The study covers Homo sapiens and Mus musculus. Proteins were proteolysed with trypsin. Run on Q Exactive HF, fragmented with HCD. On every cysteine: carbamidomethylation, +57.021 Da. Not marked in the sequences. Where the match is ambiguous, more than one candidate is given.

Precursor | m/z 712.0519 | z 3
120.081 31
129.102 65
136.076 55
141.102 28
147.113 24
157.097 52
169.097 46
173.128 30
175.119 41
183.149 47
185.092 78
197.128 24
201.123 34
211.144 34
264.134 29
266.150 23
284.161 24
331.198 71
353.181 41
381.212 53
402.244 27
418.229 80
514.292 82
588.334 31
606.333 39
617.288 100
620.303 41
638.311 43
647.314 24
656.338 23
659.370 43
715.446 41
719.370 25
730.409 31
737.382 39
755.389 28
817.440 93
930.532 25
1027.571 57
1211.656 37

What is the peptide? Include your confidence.
PSPVSSTVPAPSPLSAAAVSPSK
Estimated confidence: 0.99
Other candidates: none

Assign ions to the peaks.
129.10: y1-H2O; 141.10: internal PA-CO; 147.11: y1; 157.10: a2; 169.10: internal PA; 173.13: internal TV-CO; 183.15: internal PL-CO; 185.09: b2; 197.13: internal PV; 201.12: internal TV; 211.14: internal PL; 264.13: b3-H2O; 266.15: internal PAP; 284.16: internal SPV; 331.20: y3; 353.18: internal PAPS; 381.21: b4; 418.23: y4; 514.29: y11²⁺; 588.33: y6; 606.33: y13²⁺; 638.31: b7-H2O; 659.37: y7; 730.41: y8; 737.38: b8-H2O; 755.39: b8; 817.44: y9; 930.53: y10; 1027.57: y11; 1211.66: y13

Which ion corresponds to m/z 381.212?
That's b4 at m/z 381.212, in other words the first 4 residues (PSPV), charge 1+.

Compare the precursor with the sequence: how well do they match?
Compared with the calculated m/z (712.0512), the error amounts to +1.0 ppm.

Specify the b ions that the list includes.
b2, b4 and b8.